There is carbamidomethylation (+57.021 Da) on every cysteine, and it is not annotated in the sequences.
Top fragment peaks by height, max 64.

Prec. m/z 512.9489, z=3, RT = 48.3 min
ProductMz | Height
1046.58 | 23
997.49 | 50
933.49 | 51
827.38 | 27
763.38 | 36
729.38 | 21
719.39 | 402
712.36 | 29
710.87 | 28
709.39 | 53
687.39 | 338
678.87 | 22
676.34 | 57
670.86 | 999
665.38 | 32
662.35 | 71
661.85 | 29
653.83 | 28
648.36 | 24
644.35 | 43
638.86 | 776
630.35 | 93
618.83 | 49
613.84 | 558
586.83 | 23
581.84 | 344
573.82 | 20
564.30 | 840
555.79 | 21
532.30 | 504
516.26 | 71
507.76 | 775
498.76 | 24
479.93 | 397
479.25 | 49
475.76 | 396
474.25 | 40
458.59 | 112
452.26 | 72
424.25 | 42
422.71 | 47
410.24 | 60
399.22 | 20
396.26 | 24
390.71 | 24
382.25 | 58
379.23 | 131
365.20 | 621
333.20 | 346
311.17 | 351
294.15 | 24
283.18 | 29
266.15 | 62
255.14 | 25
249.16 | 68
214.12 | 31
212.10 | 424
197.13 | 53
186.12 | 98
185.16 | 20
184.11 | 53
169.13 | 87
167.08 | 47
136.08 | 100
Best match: VPNVIGLDGRPM(ox)PR
How sure: high, 99%
Modified residues: oxidation on M12 | Molecular formula: C66H113N21O19S | Calculated monoisotopic mass: 1535.8242 Da | Matched intensity: 89% | Protein match: GYF domain-containing protein (KIW84_076767, A0A9D4VXE0) | Residues: 198-211 | Organism: Pisum sativum | Measured neutral mass: 1535.825 Da
Labelled peaks:
- a_2, 169.13
- internal-PN-CO, 184.11
- internal-NV-CO, 186.12
- b_2, 197.13
- internal-PN, 212.10
- internal-NV, 214.12
- y_2-NH3, 255.14
- a_3, 283.18
- b_3-NH3, 294.15
- b_3, 311.17
- y_6-CH4SO++, 333.20
- y_6++, 365.20
- a_4, 382.25
- y_7-CH4SO++, 390.71
- internal-IGLD, 399.22
- b_4, 410.24
- y_7++, 422.71
- internal-PNVI, 424.25
- y_4-CH4SO, 452.26
- y_9-CH4SO++, 475.76
- y_8++, 479.25
- y_13+++, 479.93
- y_9-H2O++, 498.76
- y_9++, 507.76
- y_4, 516.26
- y_10-CH4SO++, 532.30
- y_10-NH3++, 555.79
- y_10++, 564.30
- y_11-CH4SO++, 581.84
- y_11++, 613.84
- y_12-CH4SO++, 638.86
- y_12-H2O++, 661.85
- y_12-NH3++, 662.35
- y_6-CH4SO, 665.38
- y_12++, 670.86
- y_13-CH4SO++, 687.39
- y_13-NH3++, 710.87
- y_6-NH3, 712.36
- y_13++, 719.39
- y_6, 729.38
- y_7-NH3, 827.38
- y_9-NH3, 997.49

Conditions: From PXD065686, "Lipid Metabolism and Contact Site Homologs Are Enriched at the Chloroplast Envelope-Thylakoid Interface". The material is from Lathyrus oleraceus. Sample conditions: material: chloroplast membrane fraction; extract: sucrose gradient membrane fraction, in-gel tryptic digest. The digestion used trypsin. MS instrument: Orbitrap Eclipse.